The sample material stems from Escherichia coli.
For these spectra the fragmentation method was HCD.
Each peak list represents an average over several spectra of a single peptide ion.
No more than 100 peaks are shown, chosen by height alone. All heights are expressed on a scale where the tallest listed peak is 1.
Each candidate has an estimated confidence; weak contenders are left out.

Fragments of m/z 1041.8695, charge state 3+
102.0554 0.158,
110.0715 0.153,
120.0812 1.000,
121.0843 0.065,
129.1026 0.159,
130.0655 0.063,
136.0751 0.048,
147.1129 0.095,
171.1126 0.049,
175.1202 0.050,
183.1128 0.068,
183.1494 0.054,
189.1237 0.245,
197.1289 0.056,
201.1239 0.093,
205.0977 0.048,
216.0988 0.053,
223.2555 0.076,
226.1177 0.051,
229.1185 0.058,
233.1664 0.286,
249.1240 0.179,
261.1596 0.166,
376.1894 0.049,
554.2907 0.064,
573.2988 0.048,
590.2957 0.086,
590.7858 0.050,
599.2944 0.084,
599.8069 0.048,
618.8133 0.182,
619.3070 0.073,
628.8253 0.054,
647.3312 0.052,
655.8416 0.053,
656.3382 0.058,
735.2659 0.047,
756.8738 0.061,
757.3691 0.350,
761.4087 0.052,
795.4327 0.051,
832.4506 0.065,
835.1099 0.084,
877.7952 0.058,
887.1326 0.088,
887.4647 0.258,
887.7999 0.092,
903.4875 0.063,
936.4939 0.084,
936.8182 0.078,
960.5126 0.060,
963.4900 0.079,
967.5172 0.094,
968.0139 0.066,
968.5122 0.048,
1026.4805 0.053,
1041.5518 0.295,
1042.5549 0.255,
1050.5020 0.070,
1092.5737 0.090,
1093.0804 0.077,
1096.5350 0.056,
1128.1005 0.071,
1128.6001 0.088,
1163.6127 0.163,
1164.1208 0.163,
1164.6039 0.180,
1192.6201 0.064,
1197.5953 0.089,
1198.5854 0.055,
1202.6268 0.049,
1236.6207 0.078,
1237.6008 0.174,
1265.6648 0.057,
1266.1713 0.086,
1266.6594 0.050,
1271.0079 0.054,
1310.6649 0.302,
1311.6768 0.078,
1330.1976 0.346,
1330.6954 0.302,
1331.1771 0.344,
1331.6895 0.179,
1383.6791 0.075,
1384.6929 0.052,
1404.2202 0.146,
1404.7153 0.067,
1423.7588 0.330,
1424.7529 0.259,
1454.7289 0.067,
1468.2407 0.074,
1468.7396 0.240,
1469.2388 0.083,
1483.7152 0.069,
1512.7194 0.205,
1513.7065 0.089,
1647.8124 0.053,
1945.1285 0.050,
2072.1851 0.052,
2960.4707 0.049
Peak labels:
- y2, 189.1237
- b2, 261.1596
- b7, 757.3691
- b9, 967.5172
- b10, 1096.5350
- b11, 1197.5953
- b11(2+), 599.2944
- b12, 1310.6649
- b12(2+), 655.8416
- b13, 1423.7588
- b19(2+), 1092.5737
- b20(2+), 1128.1005
- b21(2+), 1163.6127
- b23(2+), 1265.6648
- b24(2+), 1330.1976
- b26(2+), 1468.2407
- y2-H2O, 171.1126
- b11-H2O(2+), 590.2957
- b11-NH3(2+), 590.7858
- b12-NH3(2+), 647.3312
- a2, 233.1664
- internal EV-CO, 201.1239
- internal GF, 205.0977
- internal EV, 229.1185
- internal FEV, 376.1894
- internal PLYHLH, 761.4087
- E immonium, 102.0554
- H immonium, 110.0715
- F immonium, 120.0812
- Y immonium, 136.0751
- F immonium iso1, 121.0843
- b12(2+) iso1, 656.3382
- b9 iso1, 968.5122
- b19(2+) iso1, 1093.0804
- b20(2+) iso1, 1128.6001
- b21(2+) iso1, 1164.1208
- b21(2+) iso2, 1164.6039
- b11 iso1, 1198.5854
- b23(2+) iso1, 1266.1713
- b23(2+) iso2, 1266.6594
- b12 iso1, 1311.6768
- b24(2+) iso1, 1330.6954
- b24(2+) iso2, 1331.1771
- b24(2+) iso3, 1331.6895
- b13 iso1, 1424.7529
- b26(2+) iso1, 1468.7396
- b26(2+) iso2, 1469.2388
Best candidate: LFSTGNHPIETLLPLYHLHAAGFEFEVA, probability 90%
PTMs: none
Calculated mass: 3122.5866 Da
Explained intensity: 60%
Order not shown by the fragments: L1-F2, S3-H7, P8-I9, P14-H19, G22-F23, F25-E26, V27-A28